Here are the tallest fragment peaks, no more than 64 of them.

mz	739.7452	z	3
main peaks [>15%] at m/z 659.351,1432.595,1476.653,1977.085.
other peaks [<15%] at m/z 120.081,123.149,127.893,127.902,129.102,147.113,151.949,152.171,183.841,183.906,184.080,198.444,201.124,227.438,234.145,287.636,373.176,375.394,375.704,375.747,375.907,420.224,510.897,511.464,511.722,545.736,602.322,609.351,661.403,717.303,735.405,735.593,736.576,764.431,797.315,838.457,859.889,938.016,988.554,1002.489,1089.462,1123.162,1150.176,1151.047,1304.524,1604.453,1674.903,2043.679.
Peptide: AAVTSLFAKVKVDEVGGEALGR
ID confidence: fairly confident, 90%
Mods: none | Formula: C98H165N27O31 | Calculated monoisotopic mass: 2216.2165 Da | Share of listed intensity explained: 16% | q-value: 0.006 | Source protein: Hemoglobin fetal subunit beta (P02081) | Location: 8-29 | Species: Bos taurus
Peak identities: F immonium at 120.081; y6 at 602.322; y7 at 659.351; y15²⁺ at 764.431; y18²⁺ at 938.016; y19²⁺ at 988.554; y10 at 1002.489; y16 at 1674.903

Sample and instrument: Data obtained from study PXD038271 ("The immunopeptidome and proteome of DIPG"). Organism(s): Homo sapiens. Take into account that no protease digestion was applied to these peptides.